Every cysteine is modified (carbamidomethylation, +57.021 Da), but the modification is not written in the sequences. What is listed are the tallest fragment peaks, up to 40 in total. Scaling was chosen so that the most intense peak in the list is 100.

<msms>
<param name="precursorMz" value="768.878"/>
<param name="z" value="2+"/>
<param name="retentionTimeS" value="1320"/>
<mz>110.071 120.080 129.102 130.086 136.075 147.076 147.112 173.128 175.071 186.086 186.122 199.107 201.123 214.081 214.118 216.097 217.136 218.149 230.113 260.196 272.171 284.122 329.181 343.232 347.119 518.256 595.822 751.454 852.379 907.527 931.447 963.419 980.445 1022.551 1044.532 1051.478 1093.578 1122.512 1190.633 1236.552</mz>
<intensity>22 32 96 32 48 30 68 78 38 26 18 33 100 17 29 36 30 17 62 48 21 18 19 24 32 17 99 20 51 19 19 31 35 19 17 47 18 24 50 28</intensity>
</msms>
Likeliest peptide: SSGDPADQKYVELK
Match confidence: near certain, 99%
Elemental formula: C66H105N17O25
Intensity explained: 43%
Backbone bonds with an ion: 7 of 13
Ions assigned:
y1 147.112
y2 260.196
y7 907.527
y8 1022.551
y9 1093.578
y10 1190.633
y10^2+ 595.822
b2 175.071
b4 347.119
y1-H2O 129.102
y1-NH3 130.086
b3-H2O 214.081
a2 147.076
int. DPA 284.122
immonium Y 136.075

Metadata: The proteins underwent trypsin digestion. Spectra were recorded on Orbitrap Exploris 480 using HCD fragmentation.